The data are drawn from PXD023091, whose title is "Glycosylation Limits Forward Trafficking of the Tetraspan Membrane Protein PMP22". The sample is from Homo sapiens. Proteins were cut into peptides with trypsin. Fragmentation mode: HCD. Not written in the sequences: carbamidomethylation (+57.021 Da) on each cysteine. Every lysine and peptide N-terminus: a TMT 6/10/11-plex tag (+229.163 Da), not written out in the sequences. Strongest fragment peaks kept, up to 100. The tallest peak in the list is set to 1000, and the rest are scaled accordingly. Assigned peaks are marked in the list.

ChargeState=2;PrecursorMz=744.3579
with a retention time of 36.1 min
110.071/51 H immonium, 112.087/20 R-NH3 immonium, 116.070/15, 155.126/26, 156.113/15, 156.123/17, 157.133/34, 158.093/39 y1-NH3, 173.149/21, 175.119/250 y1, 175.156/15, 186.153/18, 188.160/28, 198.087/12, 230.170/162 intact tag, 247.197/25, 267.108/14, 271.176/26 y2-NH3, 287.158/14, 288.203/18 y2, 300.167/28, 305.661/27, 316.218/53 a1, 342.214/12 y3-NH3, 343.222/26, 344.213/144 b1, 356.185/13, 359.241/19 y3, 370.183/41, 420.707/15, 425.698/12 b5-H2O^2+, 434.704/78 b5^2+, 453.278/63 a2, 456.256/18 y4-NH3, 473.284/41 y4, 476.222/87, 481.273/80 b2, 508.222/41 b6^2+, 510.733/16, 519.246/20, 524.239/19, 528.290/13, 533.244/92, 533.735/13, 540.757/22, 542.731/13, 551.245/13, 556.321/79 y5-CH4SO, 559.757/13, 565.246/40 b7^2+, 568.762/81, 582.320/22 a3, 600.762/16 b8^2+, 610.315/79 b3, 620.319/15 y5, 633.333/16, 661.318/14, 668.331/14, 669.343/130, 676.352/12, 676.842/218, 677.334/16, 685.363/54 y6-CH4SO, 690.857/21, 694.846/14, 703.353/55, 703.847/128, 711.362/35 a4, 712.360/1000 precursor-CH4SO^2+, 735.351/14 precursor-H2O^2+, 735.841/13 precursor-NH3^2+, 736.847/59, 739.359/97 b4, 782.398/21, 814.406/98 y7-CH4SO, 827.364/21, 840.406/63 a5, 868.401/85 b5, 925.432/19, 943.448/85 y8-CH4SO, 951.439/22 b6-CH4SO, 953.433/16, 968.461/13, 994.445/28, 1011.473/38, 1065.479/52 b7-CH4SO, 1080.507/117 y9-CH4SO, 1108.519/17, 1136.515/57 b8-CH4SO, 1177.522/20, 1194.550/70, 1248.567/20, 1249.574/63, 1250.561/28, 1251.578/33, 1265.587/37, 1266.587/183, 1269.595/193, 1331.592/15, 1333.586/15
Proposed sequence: NHEEEM[Oxidation]NALR, 99%
Calculated mass: 1486.7037 Da; Explained intensity: 57%; Bonds covered: 9 of 9; Neutral mass: 1486.701 Da; Stretches of unproven order: none